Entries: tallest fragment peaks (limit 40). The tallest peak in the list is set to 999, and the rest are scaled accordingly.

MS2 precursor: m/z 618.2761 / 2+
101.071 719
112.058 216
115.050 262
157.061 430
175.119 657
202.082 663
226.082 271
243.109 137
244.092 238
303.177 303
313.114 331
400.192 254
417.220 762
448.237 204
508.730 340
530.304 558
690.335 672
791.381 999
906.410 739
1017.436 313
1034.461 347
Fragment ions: 101.071 (imm. Q), 175.119 (y1), 202.082 (b2), 243.109 (int NQ), 244.092 (int QD), 303.177 (y2), 313.114 (b3-NH3), 400.192 (y3-NH3), 417.220 (y3), 508.730 (y8-H2O(2+)), 530.304 (y4), 690.335 (y5), 791.381 (y6), 906.410 (y7), 1017.436 (y8-NH3), 1034.461 (y8)
Peptide: SNQDTC[+57.0215]LNQR - 99%
Modifications: carbamidomethylation on C6; Molecular formula: C46H78N18O20S; Calculated monoisotopic mass: 1234.5360 Da; Share of listed intensity explained: 85%; Observed mass: 1234.538 Da; Residues whose order the peaks leave open: S1-N2

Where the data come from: Species sampled: Synechococcus elongatus PCC 7942 = FACHB-805. Experimental condition: strain: PCC 7942; material: isolated thylakoid membranes; genotype: wild type; medium: BG11; treatment: growth light (40 µmol photons m-2 s-1); time: 14 days. Enzyme used for proteolysis: trypsin. Instrument for these spectra: Q Exactive.